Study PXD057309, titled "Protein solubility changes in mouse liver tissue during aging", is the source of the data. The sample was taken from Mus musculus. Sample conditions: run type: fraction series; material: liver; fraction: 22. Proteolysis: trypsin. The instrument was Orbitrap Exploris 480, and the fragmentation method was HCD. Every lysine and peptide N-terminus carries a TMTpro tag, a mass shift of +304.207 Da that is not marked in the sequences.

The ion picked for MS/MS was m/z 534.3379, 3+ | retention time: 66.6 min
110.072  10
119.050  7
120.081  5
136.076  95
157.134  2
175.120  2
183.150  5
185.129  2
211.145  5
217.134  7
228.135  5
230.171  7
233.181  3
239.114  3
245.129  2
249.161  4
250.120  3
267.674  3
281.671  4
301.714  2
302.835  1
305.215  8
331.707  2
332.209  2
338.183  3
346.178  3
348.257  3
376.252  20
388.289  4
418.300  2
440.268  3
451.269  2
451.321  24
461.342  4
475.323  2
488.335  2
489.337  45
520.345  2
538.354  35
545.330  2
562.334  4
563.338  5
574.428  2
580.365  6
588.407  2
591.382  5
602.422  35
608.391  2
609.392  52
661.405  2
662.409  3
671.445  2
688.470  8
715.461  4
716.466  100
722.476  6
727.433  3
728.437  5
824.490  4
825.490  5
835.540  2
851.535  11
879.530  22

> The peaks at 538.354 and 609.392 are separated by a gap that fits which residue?
Here the gap is 71.038, a match for alanine (A) with its residue mass of 71.037.

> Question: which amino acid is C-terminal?
K (lysine).

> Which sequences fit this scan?
AILNYIASK
How sure: high
Other contenders: none found

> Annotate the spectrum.
451.321 is y1+; 538.354 is y2+; 609.392 is y3+; 722.476 is y4+; 376.252 is b1+; 489.337 is b2+; 602.422 is b3+; 716.466 is b4+; 879.530 is b5+; 520.345 is y2-H2O+; 591.382 is y3-H2O+; 348.257 is a1+; 461.342 is a2+; 574.428 is a3+; 688.470 is a4+; 851.535 is a5+; 157.134 is int IA-CO; 185.129 is int IA; 228.135 is int LN; 136.076 is immonium Y; 305.215 is tag ion

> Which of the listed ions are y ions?
y1, y2, y3 and y4.